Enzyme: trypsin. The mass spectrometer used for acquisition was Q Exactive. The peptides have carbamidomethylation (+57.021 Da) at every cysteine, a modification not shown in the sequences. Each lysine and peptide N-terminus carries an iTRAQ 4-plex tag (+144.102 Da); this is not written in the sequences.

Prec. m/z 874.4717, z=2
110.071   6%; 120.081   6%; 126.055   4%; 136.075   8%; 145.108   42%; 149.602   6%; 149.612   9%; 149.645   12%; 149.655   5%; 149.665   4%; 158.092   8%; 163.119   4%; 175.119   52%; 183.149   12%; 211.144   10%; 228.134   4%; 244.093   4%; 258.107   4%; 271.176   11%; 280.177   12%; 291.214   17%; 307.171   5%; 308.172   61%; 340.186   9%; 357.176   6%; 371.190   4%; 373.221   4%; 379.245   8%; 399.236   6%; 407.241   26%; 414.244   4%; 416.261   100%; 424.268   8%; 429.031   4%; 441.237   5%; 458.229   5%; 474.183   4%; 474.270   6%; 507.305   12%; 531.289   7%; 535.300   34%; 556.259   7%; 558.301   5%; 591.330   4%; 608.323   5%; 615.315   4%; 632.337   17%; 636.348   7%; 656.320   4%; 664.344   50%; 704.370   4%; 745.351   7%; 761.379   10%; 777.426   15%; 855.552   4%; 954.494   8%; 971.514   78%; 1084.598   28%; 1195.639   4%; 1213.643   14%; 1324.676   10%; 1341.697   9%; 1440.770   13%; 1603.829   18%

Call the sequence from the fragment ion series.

Charge 2+ and m/z 874.4717 put the neutral mass of the precursor at 1746.929 Da.

The y series is read from the C-terminus and starts from water plus a proton (19.018):
y1 175.119: +156.101 = R
y(n) 416.261: +241.142 = a gap, perhaps L/I + Q
y(n) 531.289: +115.028 = D
y(n) 632.337: +101.048 = T
y(n) 761.379: +129.042 = E
y(n) 971.514: +210.135 = a gap, perhaps L/I + P
y(n) 1084.598: +113.084 = L/I
y(n) 1213.643: +129.045 = E
y(n) 1341.697: +128.054 = Q
y(n) 1440.770: +99.073 = V
From the end of the y ladder to the whole peptide (MH+): 307.17 = Y with the terminal +144.10

b series, reading in from the N-terminus, initial value a proton (1.007):
b1 308.172: +307.165 = Y with the terminal +144.10
b2 407.241: +99.069 = V
b3 535.300: +128.059 = Q
b4 664.344: +129.044 = E
b5 777.426: +113.082 = L/I

Reading, N- to C-terminus: YVQEL<gap 210.135>ETD<gap 241.142>R (unresolved stretches are given as masses). L stands for leucine or isoleucine, which have the same mass.

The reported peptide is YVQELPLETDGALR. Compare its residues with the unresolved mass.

PL accounts for the 210.135 gap (calc. 210.137).
GAL accounts for the 241.142 gap (calc. 241.143).
Total: 1746.927 Da calculated, 1746.929 Da from the precursor.

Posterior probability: 99%
Annotation:
175.119,y1
416.261,y4
531.289,y5
632.337,y6
761.379,y7
971.514,y9
1084.598,y10
1213.643,y11
1341.697,y12
1440.770,y13
308.172,b1
407.241,b2
535.300,b3
664.344,b4
777.426,b5
158.092,y1-NH3
271.176,y2-NH3
399.236,y4-NH3
615.315,y6-NH3
954.494,y9-NH3
1195.639,y11-H2O
1324.676,y12-NH3
280.177,a1
379.245,a2
507.305,a3
636.348,a4
183.149,internal-LP-CO
211.144,internal-LP
228.134,internal-VQ
244.093,internal-DGA
258.107,internal-QE
340.186,internal-ELP
357.176,internal-VQE
371.190,internal-QEL
441.237,internal-PLET
556.259,internal-PLETD
136.075,imm Y
145.108,cleaved tag